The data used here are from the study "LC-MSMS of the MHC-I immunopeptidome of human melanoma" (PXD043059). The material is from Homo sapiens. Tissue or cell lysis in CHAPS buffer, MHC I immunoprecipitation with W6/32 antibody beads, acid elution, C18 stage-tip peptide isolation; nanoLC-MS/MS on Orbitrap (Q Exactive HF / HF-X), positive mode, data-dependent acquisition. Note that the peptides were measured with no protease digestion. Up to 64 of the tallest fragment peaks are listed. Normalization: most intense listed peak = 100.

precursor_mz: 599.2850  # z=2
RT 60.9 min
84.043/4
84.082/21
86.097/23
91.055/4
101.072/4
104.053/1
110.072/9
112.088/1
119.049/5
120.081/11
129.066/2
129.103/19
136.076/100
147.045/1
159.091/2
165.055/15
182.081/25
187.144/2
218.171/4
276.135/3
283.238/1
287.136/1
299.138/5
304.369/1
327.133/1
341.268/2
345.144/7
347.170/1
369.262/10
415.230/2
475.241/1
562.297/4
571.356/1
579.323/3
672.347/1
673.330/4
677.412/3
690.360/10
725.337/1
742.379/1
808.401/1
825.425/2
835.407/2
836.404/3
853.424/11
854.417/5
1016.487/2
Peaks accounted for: 182.081 is y1 +Y | 345.144 is y2 +Y | 415.230 is b4 | 562.297 is b5 +F | 690.360 is b6 +Q | 853.424 is b7 +Y | 1016.487 is b8 +Y | 327.133 is y2-H2O | 672.347 is b6-H2O | 673.330 is b6-NH3 | 835.407 is b7-H2O | 836.404 is b7-NH3 | 825.425 is a7 | 276.135 is internal FQ | 287.136 is internal SQA | 347.170 is internal QAF | 84.082 is K-NH3 immonium | 101.072 is Q immonium | 120.081 is F immonium | 136.076 is Y immonium
Sequences that fit:
  KSQAFQYYY (prob. 99%)
Matched intensity: 62%
Backbone bonds with an ion: 5 of 8
Precursor neutral mass: 1196.555 Da